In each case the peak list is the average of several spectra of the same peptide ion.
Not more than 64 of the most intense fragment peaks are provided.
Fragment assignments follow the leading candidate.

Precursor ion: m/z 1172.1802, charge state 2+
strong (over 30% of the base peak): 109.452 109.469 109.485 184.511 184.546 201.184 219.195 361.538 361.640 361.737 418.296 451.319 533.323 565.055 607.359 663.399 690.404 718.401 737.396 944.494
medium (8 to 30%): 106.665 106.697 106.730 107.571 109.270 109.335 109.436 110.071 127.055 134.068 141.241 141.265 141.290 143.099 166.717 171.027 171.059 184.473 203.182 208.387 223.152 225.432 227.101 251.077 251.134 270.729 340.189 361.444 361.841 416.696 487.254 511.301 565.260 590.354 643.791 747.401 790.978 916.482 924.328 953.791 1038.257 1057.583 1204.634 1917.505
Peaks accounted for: 451.319 y1 +K(itraq8) | 663.399 y3 +PD | 418.296 b1 +(itraq8)-L | 533.323 b2 +D | 590.354 b3 +G | 718.401 b4 +Q | 944.494 b6 +PE | 1057.583 b7 +L | 1204.634 b8 +F | 690.404 a4 | 340.189 PEL internal | 487.254 PELF internal | 511.301 LFIH internal | 737.396 PELFIH internal | 110.071 imm(H)
Candidates, best first:
1. (itraq8)-LDGQPELFIHIIPDK(itraq8) | near certain
Modified residues: an iTRAQ 8-plex tag on the N-terminus and an iTRAQ 8-plex tag on K15; Elemental formula: C95[13C]14H175N25[15N]2O29; Calculated mass: 2342.3459 Da; Matched intensity: 35%; Backbone bonds with an ion: 9 of 14

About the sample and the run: Taxonomy: Arabidopsis thaliana. Peptide fragmentation: HCD.